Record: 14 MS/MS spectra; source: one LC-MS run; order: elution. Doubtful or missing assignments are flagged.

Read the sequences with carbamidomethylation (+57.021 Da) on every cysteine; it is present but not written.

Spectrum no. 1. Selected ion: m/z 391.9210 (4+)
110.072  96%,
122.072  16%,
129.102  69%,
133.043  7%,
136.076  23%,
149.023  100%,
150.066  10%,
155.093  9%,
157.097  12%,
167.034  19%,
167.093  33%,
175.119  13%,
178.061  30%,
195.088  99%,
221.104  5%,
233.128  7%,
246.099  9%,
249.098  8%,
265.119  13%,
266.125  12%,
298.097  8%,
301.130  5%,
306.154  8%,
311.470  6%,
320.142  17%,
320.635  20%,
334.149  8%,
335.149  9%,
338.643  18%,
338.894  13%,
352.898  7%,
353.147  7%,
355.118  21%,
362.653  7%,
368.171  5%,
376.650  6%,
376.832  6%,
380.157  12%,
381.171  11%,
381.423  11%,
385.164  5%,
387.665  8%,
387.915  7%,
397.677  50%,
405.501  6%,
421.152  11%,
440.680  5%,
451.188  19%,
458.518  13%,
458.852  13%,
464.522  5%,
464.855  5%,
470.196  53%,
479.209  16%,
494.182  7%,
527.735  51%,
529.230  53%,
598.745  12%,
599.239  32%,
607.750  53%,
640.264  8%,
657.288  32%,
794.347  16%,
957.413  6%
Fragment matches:
175.119 y1 +R
335.149 y2 +C
529.230 y4 +HG
265.119 y4++
657.288 y5 +Q
794.347 y6 +H
397.677 y6++
957.413 y7 +Y
479.209 y7++
527.735 y8++ +P
607.750 y9++ +C
405.501 y9+++
451.188 y10+++ +H
338.643 y10++++
470.196 y11+++ +G
352.898 y11++++
157.097 b1 +[Carbamyl]-L
640.264 y5-NH3
320.635 y5-NH3++
599.239 y9-NH3++
129.102 a1
387.665 parent-NH3++++
167.093 internal GH-CO
195.088 internal GH
266.125 internal HQ
298.097 internal HC
301.130 internal YH
355.118 internal GHC
421.152 internal CPY
110.072 Imm-H
133.043 Imm-C(cam)
136.076 Imm-Y
338.894 y10++++ isotope
353.147 y11++++ isotope
387.915 parent-NH3++++ isotope
Proposed peptide: [Carbamyl]-LGHCPYHQHGCR
Confidence in the match: 80%
Alternatives: something else (confidence 20%)
Observed mass: 1563.655 Da

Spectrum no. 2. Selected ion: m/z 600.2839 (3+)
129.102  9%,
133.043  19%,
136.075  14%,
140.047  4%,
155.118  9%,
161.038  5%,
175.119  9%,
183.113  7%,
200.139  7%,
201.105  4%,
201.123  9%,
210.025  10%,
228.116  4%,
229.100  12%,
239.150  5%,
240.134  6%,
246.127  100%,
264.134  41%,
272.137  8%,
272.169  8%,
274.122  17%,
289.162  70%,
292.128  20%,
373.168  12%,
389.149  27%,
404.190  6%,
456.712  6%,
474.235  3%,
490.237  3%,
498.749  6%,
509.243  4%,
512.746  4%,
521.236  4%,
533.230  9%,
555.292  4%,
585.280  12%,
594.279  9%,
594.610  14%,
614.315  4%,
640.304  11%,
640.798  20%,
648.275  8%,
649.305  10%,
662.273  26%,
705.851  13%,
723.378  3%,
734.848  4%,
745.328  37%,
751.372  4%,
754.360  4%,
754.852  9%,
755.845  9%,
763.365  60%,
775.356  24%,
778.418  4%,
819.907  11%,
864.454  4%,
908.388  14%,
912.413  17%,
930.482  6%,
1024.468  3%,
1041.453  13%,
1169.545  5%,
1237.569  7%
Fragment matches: none
Proposed peptide: none found
Observed mass: 1797.830 Da

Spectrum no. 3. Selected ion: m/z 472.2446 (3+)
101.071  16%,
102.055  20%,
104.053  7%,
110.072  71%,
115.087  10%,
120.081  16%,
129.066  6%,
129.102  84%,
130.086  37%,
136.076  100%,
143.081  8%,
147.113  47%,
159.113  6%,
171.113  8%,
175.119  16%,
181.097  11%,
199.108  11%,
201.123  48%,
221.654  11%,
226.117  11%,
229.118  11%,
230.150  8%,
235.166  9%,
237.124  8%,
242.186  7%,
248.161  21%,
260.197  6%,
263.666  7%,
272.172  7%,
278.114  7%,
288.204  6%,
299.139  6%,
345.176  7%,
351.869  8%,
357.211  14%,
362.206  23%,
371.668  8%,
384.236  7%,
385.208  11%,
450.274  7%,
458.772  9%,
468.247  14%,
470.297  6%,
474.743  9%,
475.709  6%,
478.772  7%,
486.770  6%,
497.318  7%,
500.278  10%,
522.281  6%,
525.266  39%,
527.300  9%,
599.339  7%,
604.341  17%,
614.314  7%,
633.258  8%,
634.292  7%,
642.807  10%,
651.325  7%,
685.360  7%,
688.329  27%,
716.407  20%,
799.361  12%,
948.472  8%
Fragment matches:
147.113 y1 +K
248.161 y2 +T
362.206 y3 +N
525.266 y4 +Y
688.329 y5 +Y
651.325 y10++
242.186 b2 +LK
357.211 b3 +D
470.297 b4 +I
599.339 b5 +E
129.102 y1-H2O
130.086 y1-NH3
230.150 y2-H2O
345.176 y3-NH3
799.361 y6-NH3
642.807 y10-NH3++
101.071 Imm-Q
102.055 Imm-E
136.076 Imm-Y
Proposed peptide: LKDIEQYYNTK
Confidence in the match: 99%
Calculated monoisotopic mass: 1413.7140 Da
Precursor mass error: -1.4 ppm
Backbone bonds with an ion: 10 of 10
Organism: Nematostella vectensis
Observed mass: 1413.712 Da

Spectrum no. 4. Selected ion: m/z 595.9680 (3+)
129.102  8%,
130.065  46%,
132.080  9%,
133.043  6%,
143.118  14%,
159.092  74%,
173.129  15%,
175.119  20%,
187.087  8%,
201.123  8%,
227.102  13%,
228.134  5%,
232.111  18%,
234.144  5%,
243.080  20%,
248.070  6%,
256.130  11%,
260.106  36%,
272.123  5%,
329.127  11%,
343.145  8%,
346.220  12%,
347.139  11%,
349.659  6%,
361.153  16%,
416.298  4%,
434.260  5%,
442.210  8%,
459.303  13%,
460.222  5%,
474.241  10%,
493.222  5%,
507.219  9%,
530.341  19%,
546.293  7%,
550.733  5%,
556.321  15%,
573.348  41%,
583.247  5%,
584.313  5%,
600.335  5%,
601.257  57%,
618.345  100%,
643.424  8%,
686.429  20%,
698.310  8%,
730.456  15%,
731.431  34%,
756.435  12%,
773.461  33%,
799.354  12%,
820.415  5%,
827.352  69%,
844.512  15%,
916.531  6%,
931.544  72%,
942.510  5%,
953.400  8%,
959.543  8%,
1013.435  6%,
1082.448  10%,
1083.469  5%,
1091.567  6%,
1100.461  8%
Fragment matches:
175.119 y1 +R
346.220 y2 +K[Carbamyl]
459.303 y3 +I
573.348 y4 +N
686.429 y5 +L
773.461 y6 +S
959.543 y7 +W
601.257 b5
698.310 b6 +P
349.659 b6++
827.352 b7 +E
1013.435 b8 +W
507.219 b8++
1100.461 b9 +S
550.733 b9++
556.321 y4-NH3
756.435 y6-NH3
942.510 y7-NH3
584.313 y9-H2O++
583.247 b5-H2O
1082.448 b9-H2O
799.354 a7
173.129 internal SL-CO
201.123 internal SL
227.102 internal PE
228.134 internal LN
159.092 Imm-W
Proposed peptide: AEREDPEWSLNIK[Carbamyl]R
Confidence in the match: 90%
Calculated monoisotopic mass: 1784.8806 Da
Precursor mass error: +0.9 ppm
Backbone bonds with an ion: 9 of 13
Organism: Nematostella vectensis
Observed mass: 1784.882 Da

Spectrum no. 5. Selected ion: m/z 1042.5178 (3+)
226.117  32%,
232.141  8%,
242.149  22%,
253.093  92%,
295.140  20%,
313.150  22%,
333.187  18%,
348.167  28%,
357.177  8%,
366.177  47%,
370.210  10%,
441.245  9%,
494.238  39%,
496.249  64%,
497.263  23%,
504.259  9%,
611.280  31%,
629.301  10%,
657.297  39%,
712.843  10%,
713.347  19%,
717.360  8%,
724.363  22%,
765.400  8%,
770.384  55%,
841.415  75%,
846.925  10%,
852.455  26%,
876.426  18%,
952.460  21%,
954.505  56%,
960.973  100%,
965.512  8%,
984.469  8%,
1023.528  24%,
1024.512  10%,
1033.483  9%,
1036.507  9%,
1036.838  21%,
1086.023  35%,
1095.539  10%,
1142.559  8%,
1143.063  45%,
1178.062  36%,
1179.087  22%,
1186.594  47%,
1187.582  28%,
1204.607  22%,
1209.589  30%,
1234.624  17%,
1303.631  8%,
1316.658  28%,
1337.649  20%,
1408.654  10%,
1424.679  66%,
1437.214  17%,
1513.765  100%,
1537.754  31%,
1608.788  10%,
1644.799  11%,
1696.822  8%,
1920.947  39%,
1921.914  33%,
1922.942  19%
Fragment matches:
232.141 y2 +GR
333.187 y3 +T
496.249 y4 +Y
611.280 y5 +D
724.363 y6 +L
852.455 y7 +K
1095.539 y9 +NE
1209.589 y10 +N
1337.649 y11 +Q
1424.679 y12 +S
712.843 y12++
1537.754 y13 +I
1608.788 y14 +A
1920.947 y17 +PQS
960.973 y17++
1086.023 y19++ +SY
1142.559 y20++ +I
1234.624 y22++ +LA
253.093 b2 +HD
366.177 b3 +L
494.238 b4 +Q
657.297 b5 +Y
770.384 b6 +L
841.415 b7 +A
954.505 b8 +I
1204.607 b10 +SY
952.460 y17-NH3++
348.167 b3-H2O
1023.528 b9-H2O
1024.512 b9-NH3
1186.594 b10-H2O
1187.582 b10-NH3
629.301 a5
1036.507 parent-NH3+++
226.117 internal PQ
242.149 internal LQ
295.140 internal PQS-H2O
313.150 internal PQS
357.177 internal DLQ
713.347 y12++ isotope
1036.838 parent-NH3+++ isotope
1143.063 y20++ isotope
Proposed peptide: HDLQYLAISYPQSAISQNNEKLDYTGR isolated at M+1
Confidence in the match: 99%
Calculated monoisotopic mass: 3123.5261 Da
Backbone bonds with an ion: 20 of 26
Organism: Nematostella vectensis
Observed mass: 3124.532 Da (M+1 peak)

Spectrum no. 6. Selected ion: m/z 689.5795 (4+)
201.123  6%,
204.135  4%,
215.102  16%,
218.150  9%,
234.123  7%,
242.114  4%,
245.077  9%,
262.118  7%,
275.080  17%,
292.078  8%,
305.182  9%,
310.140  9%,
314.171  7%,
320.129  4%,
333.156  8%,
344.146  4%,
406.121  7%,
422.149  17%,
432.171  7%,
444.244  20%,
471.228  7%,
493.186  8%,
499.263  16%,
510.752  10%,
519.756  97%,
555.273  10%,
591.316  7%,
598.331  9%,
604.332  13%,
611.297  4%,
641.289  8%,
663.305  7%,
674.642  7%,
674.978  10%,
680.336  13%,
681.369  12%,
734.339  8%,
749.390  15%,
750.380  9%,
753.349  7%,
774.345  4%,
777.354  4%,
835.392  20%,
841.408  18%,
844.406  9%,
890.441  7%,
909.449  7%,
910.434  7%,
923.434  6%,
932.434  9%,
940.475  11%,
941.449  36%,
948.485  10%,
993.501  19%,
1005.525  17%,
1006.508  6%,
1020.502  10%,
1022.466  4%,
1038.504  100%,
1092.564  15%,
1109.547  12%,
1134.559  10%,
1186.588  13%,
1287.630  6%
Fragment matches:
204.135 y2 +GK
305.182 y3 +T
499.263 y5 +GH
598.331 y6 +V
844.406 y8 +DM
941.449 y9 +P
471.228 y9++
1038.504 y10 +P
519.756 y10++
1109.547 y11 +A
555.273 y11++
314.171 b3 +AIE
749.390 b7
993.501 b9 +PF
1092.564 b10 +V
923.434 y9-H2O
1020.502 y10-H2O
510.752 y10-H2O++
234.123 internal NF-CO
262.118 internal NF
275.080 internal CN
292.078 internal MC
310.140 internal PPD
333.156 internal NFA
406.121 internal MCN
422.149 internal CNF
493.186 internal CNFA
Proposed peptide: AIESGKYPFVMCNFAPPDMVGHTGK isolated at M+2
Confidence in the match: 98%
Calculated monoisotopic mass: 2752.2812 Da
Backbone bonds with an ion: 12 of 24
Organism: Nematostella vectensis
Observed mass: 2754.289 Da (M+2 peak)

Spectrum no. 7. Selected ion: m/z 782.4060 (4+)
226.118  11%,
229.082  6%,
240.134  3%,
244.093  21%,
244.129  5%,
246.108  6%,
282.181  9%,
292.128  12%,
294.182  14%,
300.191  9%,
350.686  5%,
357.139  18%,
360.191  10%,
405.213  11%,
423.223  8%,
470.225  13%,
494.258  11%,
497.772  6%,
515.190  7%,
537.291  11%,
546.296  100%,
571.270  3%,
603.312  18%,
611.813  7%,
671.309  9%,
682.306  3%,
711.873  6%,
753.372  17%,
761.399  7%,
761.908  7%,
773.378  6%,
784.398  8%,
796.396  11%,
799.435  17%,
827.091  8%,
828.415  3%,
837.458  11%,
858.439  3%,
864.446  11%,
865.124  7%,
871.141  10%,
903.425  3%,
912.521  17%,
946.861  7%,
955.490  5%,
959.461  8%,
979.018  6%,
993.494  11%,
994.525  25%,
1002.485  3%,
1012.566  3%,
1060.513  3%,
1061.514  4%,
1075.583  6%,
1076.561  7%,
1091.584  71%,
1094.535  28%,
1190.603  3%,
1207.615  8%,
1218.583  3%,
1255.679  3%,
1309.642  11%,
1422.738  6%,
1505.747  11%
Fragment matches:
671.309 y6
784.398 y7 +I
994.525 y9 +PI
497.772 y9++
1091.584 y10 +P
546.296 y10++
611.813 y11++ +M
1309.642 y12 +S
1422.738 y13 +L
711.873 y13++
761.399 y14++ +V
244.129 b2 +DK
603.312 b5 +PVY
350.686 b6++ +P
799.435 b7 +V
912.521 b8 +I
1075.583 b9 +Y
1190.603 b10 +D
1505.747 b13 +SNN
753.372 b13++
537.291 y10-H2O++
226.118 b2-H2O
423.223 b4-NH3
282.181 internal VLS-H2O
300.191 internal VLS
360.191 internal PVY
761.908 y14++ isotope
Proposed peptide: DKPVYPVIYDSNNVVLSMPPIINGEHSK isolated at M+1
Confidence in the match: 98%
Calculated monoisotopic mass: 3124.5903 Da
Backbone bonds with an ion: 16 of 27
Organism: Nematostella vectensis
Observed mass: 3125.595 Da (M+1 peak)

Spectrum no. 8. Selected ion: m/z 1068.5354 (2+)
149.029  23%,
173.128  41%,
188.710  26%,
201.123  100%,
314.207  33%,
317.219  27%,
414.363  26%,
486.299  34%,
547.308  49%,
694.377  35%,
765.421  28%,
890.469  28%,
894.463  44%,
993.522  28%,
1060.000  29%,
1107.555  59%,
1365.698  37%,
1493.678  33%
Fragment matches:
317.219 y3 +AVK
547.308 y5 +TE
694.377 y6 +F
765.421 y7 +A
894.463 y8 +E
993.522 y9 +V
1107.555 y10 +N
201.123 b2 +SL
314.207 b3 +L
173.128 a2
Proposed peptide: SLLEAQEEQNVEAFTEAVK isolated at M+1
Confidence in the match: 98%
Calculated monoisotopic mass: 2134.0430 Da
Backbone bonds with an ion: 9 of 18
Organism: Nematostella vectensis
Observed mass: 2135.056 Da (M+1 peak)

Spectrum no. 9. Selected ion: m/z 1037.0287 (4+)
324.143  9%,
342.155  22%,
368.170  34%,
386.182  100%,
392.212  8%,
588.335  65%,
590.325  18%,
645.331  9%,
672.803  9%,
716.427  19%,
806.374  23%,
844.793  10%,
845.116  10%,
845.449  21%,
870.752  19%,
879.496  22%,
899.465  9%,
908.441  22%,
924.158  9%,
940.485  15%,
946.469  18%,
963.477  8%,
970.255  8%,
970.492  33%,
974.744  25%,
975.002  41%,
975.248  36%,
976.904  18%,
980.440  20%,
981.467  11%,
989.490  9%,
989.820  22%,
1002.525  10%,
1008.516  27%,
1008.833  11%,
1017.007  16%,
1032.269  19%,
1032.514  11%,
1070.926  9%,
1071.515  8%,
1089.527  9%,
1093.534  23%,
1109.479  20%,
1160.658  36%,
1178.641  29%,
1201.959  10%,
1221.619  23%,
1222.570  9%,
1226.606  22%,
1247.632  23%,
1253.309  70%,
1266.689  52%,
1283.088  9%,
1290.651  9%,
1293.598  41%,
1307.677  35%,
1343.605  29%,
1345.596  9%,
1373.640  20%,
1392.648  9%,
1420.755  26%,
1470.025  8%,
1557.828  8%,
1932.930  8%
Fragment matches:
392.212 y4
588.335 y6 +PV
716.427 y7 +K
879.496 y8 +Y
1008.516 y9 +E
1178.641 y11 +GL
1307.677 y12 +E
1420.755 y13 +L
1266.689 y24++
844.793 y24+++
924.158 y26+++ +TH
1201.959 y33+++
1253.309 y35+++ +PG
386.182 b3 +FTH
1373.640 b12
806.374 b14++ +TH
870.752 b24+++
908.441 b25+++ +L
1290.651 y12-NH3
645.331 y12-H2O++
368.170 b3-H2O
1032.269 parent-NH3++++
1032.514 parent-NH3++++ isotope
Proposed peptide: FTHPGDYLVVEDTHPGIYVHAGFGLLEGLEYKPVGTSK isolated at M+2
Confidence in the match: 90%
Calculated monoisotopic mass: 4142.0789 Da
Backbone bonds with an ion: 13 of 37
Organism: Nematostella vectensis
Observed mass: 4144.086 Da (M+2 peak)

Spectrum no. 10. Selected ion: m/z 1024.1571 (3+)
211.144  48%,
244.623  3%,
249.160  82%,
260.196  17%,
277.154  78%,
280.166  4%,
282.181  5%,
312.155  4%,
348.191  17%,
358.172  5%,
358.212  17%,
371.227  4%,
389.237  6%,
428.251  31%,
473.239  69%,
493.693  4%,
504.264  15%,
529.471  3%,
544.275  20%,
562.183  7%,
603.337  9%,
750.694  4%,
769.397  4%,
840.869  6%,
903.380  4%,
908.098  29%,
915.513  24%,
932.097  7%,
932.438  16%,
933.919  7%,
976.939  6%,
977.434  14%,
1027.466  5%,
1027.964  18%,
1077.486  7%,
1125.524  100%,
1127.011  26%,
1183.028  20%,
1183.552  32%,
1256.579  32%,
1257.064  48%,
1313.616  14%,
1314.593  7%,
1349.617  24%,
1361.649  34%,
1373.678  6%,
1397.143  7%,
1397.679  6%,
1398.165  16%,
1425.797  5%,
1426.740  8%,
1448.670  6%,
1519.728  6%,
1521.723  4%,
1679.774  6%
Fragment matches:
260.196 y2 +IK
389.237 y3 +E
504.264 y4 +D
603.337 y5 +V
915.513 y8 +PSK
1349.617 y11 +CCN
1448.670 y12 +V
1519.728 y13 +A
1679.774 y14 +C
976.939 y16++ +SW
1027.466 y17++ +T
1125.524 y19++ +PV
1183.028 y20++ +D
1256.579 y21++ +F
1361.649 y23++ +PL
908.098 y23+++
1397.143 y24++ +A
277.154 b2 +YL
348.191 b3 +A
371.227 y3-H2O
249.160 a2
211.144 internal PL
282.181 internal LAP
312.155 internal DPV
358.212 internal PLF
473.239 internal PLFD
977.434 y16++ isotope
1027.964 y17++ isotope
Proposed peptide: YLAPLFDPVTSWCAVCCNPSKVDEIK isolated at M+1
Confidence in the match: 99%
Calculated monoisotopic mass: 3068.4446 Da
Backbone bonds with an ion: 16 of 25
Organism: Nematostella vectensis
Observed mass: 3069.449 Da (M+1 peak)

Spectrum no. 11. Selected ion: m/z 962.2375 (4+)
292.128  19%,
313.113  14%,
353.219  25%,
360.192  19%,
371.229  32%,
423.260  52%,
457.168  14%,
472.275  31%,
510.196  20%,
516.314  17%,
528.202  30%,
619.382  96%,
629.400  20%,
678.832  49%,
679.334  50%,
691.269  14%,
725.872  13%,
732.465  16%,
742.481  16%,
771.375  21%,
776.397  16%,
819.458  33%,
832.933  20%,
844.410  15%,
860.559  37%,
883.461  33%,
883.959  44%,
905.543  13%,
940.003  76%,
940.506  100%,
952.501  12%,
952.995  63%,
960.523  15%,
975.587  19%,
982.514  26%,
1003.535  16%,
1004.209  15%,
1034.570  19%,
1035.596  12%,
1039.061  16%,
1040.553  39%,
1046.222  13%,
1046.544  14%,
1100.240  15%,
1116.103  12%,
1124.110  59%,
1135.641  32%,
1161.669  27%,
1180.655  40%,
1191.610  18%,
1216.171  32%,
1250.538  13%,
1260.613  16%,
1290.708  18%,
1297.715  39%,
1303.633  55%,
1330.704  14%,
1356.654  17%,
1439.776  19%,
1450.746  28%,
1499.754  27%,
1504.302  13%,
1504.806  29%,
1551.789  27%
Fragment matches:
516.314 y4
629.400 y5 +L
742.481 y6 +L
905.543 y7 +Y
1034.570 y8 +E
1135.641 y9 +T
982.514 y17++
1039.061 y18++ +I
1124.110 y20++ +GL
1180.655 y21++ +L
1216.171 y22++ +A
1297.715 y23++ +Y
1439.776 y27++
1504.302 y28++ +E
1100.240 y30+++ +YQ
1250.538 b14
371.229 y3-NH3
313.113 b4-H2O
457.168 b6-H2O
528.202 b7-H2O
691.269 b8-H2O
1504.806 y28++ isotope
Proposed peptide: DGTGGSAYQEGGGLYALGLIHVNHGGNITEYLLQQLK isolated at M+2
Confidence in the match: 85%
Alternatives: something else (confidence 15%)
Calculated monoisotopic mass: 3842.9228 Da
Backbone bonds with an ion: 15 of 36
Organism: Nematostella vectensis
Observed mass: 3844.921 Da (M+2 peak)

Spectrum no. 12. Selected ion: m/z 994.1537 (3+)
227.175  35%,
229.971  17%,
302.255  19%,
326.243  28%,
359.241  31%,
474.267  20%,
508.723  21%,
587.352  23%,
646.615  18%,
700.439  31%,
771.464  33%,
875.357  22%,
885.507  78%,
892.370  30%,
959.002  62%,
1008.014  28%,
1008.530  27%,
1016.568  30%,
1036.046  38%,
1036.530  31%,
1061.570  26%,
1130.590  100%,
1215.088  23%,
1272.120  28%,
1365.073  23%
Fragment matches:
359.241 y3 +AIR
474.267 y4 +D
587.352 y5 +L
700.439 y6 +I
771.464 y7 +A
885.507 y8 +N
1016.568 y9 +M
1130.590 y10 +N
959.002 y18++
1036.046 y20++ +GP
227.175 internal IL
Proposed peptide: M[Oxidation]ADESVCVGPPPTGASYLNMNAILDAIR isolated at M+2
Confidence in the match: 85%
Alternatives: something else (confidence 15%)
Calculated monoisotopic mass: 2977.3984 Da
Backbone bonds with an ion: 10 of 27
Organism: Nematostella vectensis
Observed mass: 2979.439 Da (M+2 peak)

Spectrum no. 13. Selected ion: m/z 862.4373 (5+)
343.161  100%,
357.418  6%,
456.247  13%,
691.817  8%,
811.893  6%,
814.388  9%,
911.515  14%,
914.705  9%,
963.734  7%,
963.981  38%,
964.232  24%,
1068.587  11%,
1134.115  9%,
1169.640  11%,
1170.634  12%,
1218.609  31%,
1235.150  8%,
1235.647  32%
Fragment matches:
911.515 y8
1068.587 y19++
1134.115 y20++ +M
1169.640 y21++ +A
1235.150 y22++ +M
343.161 b3 +LND
456.247 b4 +I
1235.647 y22++ isotope
Proposed peptide: LNDIPTPCRDQWGNGLMAMEDALALEKEILSSLQALHR isolated at M+2
Confidence in the match: 50%
Alternatives: LNDIPTPCRDQWGN[Deamidated]GLMAMEDALALEKEILSSLQALHR isolated at M+1 (confidence 10%); something else (confidence 40%)
Deamidation and a 13C precursor both add about 1 Da.
Observed mass: 4307.150 Da (M+2 peak)

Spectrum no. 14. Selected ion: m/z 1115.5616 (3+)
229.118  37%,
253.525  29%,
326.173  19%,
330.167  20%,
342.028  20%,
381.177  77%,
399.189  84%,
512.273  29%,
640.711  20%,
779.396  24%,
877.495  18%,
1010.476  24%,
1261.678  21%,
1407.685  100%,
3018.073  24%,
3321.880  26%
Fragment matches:
779.396 y6
1407.685 y26++
229.118 b2 +DL
330.167 b3 +T
399.189 b4-H2O
512.273 b5-H2O
326.173 internal IPD
Proposed peptide: DLTSIPDLVVALGSASQSGFDFICAPICHPR isolated at M+1
Confidence in the match: 60%
Alternatives: something else (confidence 40%)
Observed mass: 3343.663 Da (M+1 peak)

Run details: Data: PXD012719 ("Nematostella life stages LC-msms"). Organism: Nematostella vectensis. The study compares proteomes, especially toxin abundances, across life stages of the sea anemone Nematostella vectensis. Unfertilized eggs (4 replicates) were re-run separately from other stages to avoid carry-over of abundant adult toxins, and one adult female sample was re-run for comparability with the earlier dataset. Digestion was done with trypsin. Acquisition: HCD on Q Exactive.